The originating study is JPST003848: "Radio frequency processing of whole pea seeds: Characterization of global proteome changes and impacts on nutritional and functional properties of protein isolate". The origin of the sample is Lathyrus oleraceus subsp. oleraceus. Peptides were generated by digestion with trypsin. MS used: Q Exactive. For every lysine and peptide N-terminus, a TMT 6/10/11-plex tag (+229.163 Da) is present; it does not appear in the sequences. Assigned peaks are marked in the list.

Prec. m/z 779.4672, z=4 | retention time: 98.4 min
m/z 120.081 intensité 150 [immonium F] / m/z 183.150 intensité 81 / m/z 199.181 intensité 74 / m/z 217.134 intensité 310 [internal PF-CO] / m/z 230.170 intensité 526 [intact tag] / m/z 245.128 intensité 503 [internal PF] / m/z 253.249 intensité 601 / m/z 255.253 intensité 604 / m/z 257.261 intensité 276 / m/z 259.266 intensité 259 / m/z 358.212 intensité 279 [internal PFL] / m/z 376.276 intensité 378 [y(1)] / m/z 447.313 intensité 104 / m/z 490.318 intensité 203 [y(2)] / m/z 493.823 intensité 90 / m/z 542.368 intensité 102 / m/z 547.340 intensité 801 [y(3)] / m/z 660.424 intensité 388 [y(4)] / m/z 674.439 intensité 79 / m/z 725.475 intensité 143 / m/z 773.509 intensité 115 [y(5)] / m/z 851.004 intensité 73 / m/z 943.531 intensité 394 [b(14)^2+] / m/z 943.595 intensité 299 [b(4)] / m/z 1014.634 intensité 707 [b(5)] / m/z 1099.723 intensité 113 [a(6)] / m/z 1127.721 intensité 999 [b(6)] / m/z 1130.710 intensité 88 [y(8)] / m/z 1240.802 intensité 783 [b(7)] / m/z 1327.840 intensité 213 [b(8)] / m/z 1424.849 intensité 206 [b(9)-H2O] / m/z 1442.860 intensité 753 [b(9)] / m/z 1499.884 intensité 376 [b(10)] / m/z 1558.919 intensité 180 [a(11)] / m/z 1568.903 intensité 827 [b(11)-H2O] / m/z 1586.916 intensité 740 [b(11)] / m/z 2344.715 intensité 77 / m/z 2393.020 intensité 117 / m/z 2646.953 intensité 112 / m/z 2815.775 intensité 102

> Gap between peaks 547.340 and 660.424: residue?
The spacing comes out at 113.084. That corresponds to leucine or isoleucine (L/I), residue mass 113.084.

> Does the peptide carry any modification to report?
No, none.

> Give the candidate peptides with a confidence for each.
#1 KELNALLSDGSLADVPFLILGNK (confidence 99%)

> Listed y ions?
y1, y2, y3, y4, y5 and y8.